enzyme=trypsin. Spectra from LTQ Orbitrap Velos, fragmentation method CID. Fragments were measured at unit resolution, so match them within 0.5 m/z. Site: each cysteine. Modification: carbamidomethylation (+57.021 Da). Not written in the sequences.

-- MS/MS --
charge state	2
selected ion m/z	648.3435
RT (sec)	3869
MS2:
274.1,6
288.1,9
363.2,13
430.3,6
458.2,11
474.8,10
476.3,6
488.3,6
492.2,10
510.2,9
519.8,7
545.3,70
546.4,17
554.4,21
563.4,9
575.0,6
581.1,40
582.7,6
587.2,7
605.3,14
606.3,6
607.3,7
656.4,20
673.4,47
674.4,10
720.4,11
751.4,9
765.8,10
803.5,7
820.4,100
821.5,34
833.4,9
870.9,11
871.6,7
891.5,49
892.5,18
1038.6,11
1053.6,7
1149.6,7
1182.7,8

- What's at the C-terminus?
  Lysine, written K.

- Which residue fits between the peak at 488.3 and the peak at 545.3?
  Gap: 57.0 | Match: glycine (G) | Residue mass: 57.0

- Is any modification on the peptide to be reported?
  No, none to report.

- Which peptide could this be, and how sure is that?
  IGSFAFQGNNIK, high, 99%

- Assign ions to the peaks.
  820.4 (y7), 545.3 (y5), 891.5 (y8), 673.4 (y6), 821.5 (y7 isotope), 554.4 (y10-H2O++), 656.4 (y6-NH3), 892.5 (y8 isotope), 546.4 (y5 isotope), 605.3 (b6-H2O), 1038.6 (y9), 458.2 (b5-H2O), 674.4 (y6 isotope), 563.4 (y10++), 751.4 (b7), 1182.7 (y11), 1149.6 (b11), 803.5 (y7-NH3), 519.8 (y9++), 488.3 (y4), 476.3 (b5)